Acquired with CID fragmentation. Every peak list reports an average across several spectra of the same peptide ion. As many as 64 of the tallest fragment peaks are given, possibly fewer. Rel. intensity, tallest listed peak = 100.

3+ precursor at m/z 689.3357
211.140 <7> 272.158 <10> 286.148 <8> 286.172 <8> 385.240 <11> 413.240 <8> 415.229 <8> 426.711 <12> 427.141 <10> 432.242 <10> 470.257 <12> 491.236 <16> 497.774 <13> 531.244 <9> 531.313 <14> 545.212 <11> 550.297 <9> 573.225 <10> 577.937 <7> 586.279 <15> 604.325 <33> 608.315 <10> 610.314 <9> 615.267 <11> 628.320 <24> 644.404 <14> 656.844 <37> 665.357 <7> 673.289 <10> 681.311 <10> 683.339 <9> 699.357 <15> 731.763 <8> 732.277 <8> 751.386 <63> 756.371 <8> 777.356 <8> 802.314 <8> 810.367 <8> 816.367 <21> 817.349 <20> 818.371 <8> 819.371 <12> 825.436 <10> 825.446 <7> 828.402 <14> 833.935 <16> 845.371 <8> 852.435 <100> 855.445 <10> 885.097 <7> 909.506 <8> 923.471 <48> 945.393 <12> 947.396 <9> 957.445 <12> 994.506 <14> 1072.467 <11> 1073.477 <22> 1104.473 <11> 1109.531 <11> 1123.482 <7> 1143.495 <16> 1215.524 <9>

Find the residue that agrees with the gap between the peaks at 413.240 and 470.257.
Observed difference: 57.017. Matching residue: glycine (G). Residue mass: 57.021.

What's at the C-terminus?
The residue is lysine (K).

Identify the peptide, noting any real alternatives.
IGEIGGTAEEDAATFIQESK - 99%

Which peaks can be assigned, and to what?
491.236 y(4), 604.325 y(5), 751.386 y(6), 852.435 y(7), 426.711 y(7)++, 923.471 y(8), 994.506 y(9), 1109.531 y(10), 413.240 b(4), 470.257 b(5), 628.320 b(7), 699.357 b(8), 828.402 b(9), 957.445 b(10), 1072.467 b(11), 1143.495 b(12), 818.371 y(16)-H2O++, 610.314 b(7)-H2O, 810.367 b(9)-H2O, 272.158 a(3), 385.240 a(4), 683.339 prec-H2O+++